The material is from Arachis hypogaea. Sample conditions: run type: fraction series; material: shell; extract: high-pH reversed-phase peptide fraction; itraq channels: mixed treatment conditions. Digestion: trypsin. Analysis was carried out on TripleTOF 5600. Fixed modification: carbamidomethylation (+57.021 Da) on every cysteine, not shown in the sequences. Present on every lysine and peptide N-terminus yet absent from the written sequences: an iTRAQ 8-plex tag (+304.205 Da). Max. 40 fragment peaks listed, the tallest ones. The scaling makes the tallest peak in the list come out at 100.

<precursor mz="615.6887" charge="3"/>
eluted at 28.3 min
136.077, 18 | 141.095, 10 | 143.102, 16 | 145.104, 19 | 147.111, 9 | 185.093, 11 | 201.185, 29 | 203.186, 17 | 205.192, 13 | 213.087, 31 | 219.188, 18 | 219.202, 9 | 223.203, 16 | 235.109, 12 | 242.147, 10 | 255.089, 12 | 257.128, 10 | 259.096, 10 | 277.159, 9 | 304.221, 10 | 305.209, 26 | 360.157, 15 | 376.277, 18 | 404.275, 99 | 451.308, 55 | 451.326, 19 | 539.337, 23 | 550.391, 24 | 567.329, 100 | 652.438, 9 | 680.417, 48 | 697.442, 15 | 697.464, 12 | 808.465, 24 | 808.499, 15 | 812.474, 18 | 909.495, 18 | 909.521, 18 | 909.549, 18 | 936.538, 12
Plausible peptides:
- VYLQQPDFVK (99%)
PTMs: only the fixed ones; Chemical formula: C73[13C]14H137N19[15N]2O22; Calculated monoisotopic mass: 1844.0657 Da; Mass error: -11.6 ppm; Intensity explained: 53%; Backbone bonds with an ion: 9 of 9; Precursor neutral mass: 1844.044 Da; Order not shown by the fragments: none
Peaks accounted for: 136.077: imm. Y; 305.209: intact tag; 376.277: a1; 404.275: b1; 451.326: y1; 539.337: a2; 550.391: y2; 567.329: b2; 652.438: a3; 680.417: b3; 697.464: y3; 808.499: b4; 812.474: y4; 909.521: y5; 936.538: b5